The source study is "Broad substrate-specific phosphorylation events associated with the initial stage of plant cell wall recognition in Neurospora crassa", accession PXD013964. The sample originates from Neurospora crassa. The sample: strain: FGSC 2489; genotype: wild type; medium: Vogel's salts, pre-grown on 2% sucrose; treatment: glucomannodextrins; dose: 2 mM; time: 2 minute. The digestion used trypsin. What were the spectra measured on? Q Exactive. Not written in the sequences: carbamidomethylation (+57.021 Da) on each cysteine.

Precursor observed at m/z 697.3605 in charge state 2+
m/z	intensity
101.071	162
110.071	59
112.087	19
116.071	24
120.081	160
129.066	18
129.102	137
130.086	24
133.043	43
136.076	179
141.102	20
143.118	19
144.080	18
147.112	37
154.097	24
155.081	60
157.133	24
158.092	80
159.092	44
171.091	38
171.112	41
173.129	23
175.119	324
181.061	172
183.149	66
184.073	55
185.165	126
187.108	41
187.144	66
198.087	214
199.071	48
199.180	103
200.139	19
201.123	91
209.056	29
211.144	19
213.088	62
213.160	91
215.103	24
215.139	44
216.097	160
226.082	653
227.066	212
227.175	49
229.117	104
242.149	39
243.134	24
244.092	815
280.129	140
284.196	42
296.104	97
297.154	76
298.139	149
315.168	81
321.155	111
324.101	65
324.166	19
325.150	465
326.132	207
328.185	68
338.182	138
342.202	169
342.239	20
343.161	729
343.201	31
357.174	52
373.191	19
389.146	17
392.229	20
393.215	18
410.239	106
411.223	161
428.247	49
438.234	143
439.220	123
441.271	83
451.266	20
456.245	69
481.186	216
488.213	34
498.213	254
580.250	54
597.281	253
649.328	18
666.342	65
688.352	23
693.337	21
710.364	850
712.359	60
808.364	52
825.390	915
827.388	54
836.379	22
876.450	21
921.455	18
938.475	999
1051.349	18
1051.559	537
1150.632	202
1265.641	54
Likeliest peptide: QDVIIDLVCYR (confidence 0.99)
PTMs: only the fixed ones
Formula: C61H100N16O19S
Calculated mass: 1392.7071 Da
Precursor error: -0.5 ppm
Intensity explained: 79%
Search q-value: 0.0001
Protein's organism: Neurospora crassa
Peak identities: y1 +R 175.12; y2 +Y 338.18; y3 +C 498.21; y4 +V 597.28; y5 +L 710.36; y6 +D 825.39; y7 +I 938.48; y8 +I 1051.56; y9 +V 1150.63; b2 +QD 244.09; b3 +V 343.16; b4 +I 456.25; y1-NH3 158.09; y2-NH3 321.16; y3-NH3 481.19; y4-NH3 580.25; y5-NH3 693.34; y6-NH3 808.36; y7-NH3 921.46; b2-H2O 226.08; b2-NH3 227.07; b3-H2O 325.15; b3-NH3 326.13; b4-H2O 438.23; b4-NH3 439.22; b6-H2O 666.34; a1 101.07; a2 216.10; a3 315.17; a4 428.25; precursor-H2O++ 688.35; int VI-CO 185.17; int DV-CO 187.11; int II-CO 199.18; int ID-CO 201.12; int VI 213.16; int DV 215.10; int II 227.18; int ID 229.12; int CY-CO 296.10; int CY 324.10; int DVI 328.19; int IID 342.20; int LVC 373.19; int DVII 441.27; immonium R-NH3 112.09; immonium C(cam) 133.04; immonium Y 136.08